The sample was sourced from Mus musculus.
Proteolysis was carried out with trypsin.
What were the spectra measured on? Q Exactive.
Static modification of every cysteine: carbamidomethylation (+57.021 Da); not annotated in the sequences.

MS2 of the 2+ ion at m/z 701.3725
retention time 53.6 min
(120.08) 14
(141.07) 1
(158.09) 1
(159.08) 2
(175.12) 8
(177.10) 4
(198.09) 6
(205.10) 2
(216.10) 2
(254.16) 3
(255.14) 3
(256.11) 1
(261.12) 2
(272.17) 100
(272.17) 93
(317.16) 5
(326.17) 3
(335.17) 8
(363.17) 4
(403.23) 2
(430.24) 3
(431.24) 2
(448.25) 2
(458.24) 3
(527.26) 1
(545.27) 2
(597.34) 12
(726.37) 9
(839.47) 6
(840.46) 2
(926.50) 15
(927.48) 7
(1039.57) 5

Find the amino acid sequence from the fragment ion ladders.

Precursor m/z 701.3725, charge 2+, neutral mass 1400.730 Da.

y ions read from the C-terminal end; the starting point is water plus a proton (19.018):
y1 175.12: +156.10 = R
y2 272.17: +97.05 = P
y? 597.34: +325.17 = a stretch that the mass alone does not identify
y? 726.37: +129.03 = E
y? 839.47: +113.10 = L/I
y? 926.50: +87.03 = S
y? 1039.57: +113.07 = L/I
Last y ion to whole peptide (MH+): 362.17 = a stretch that the mass alone does not identify

b-ion ladder, read starting at the N-terminus, from a single proton (1.007):
b2 159.08: +158.07 = a gap that may be A + S, or G + T (this step gives no order)
b3 216.10: +57.02 = G
b4 363.17: +147.07 = F

So far the sequence reads <gap 158.07>GFLSLE<gap 325.17>PR, with masses in place of the unread parts. L = Leu or Ile.

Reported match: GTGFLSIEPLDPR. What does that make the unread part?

158.07 = GT (calculated 158.069)
325.17 = PLD (calculated 325.164)
Whole peptide: calculated 1400.730 Da, measured 1400.730.

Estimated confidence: confident, 99%
Fragment annotation: 175.12 y1, 272.17 y2, 597.34 y5, 726.37 y6, 839.47 y7, 926.50 y8, 1039.57 y9, 159.08 b2, 216.10 b3, 363.17 b4, 158.09 y1-NH3, 254.16 y2-H2O, 255.14 y2-NH3, 141.07 b2-H2O, 198.09 b3-H2O, 458.24 b5-H2O, 545.27 b6-H2O, 335.17 a4, 177.10 GF-CO internal, 205.10 GF internal, 326.17 PLD internal, 120.08 imm F